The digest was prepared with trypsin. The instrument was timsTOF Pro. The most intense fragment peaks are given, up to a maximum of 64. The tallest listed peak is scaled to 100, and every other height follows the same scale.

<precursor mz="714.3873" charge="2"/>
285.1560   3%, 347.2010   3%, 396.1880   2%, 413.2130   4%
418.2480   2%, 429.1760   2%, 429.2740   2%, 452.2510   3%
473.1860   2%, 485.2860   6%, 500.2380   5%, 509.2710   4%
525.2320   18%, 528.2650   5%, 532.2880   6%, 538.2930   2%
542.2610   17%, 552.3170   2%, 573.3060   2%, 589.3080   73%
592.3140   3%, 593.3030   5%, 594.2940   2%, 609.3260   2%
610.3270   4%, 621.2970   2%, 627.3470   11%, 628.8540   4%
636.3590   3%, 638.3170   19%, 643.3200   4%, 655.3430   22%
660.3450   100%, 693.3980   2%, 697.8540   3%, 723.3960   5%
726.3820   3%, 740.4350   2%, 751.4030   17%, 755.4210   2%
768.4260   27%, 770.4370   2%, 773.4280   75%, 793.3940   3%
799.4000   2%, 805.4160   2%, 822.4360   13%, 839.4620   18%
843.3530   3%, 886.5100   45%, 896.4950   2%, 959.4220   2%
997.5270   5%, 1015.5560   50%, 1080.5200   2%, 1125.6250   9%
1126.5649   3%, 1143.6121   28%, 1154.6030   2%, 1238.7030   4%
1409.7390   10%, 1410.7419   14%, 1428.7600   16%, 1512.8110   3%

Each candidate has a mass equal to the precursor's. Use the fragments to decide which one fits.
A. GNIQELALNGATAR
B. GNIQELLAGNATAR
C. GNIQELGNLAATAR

Choice B, GNIQELLAGNATAR.

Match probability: 99%
Interpreted peaks: y7 (660.3450), y8 (773.4280), y6 (589.3080), y10 (1015.5560), y9 (886.5100), y11 (1143.6121), b7 (768.4260), b6 (655.3430), b6-NH3 (638.3170), b8 (839.4620), b5-NH3 (525.2320), b7-NH3 (751.4030), b5 (542.2610), b8-NH3 (822.4360), a6 (627.3470), y5 (532.2880), b4 (413.2130), y12-H2O (1238.7030), y7-NH3 (643.3200), y12 2+ (628.8540), b3 (285.1560), y3 (347.2010), b9 (896.4950), y8-H2O (755.4210), a7 (740.4350), y4 (418.2480), b4-NH3 (396.1880)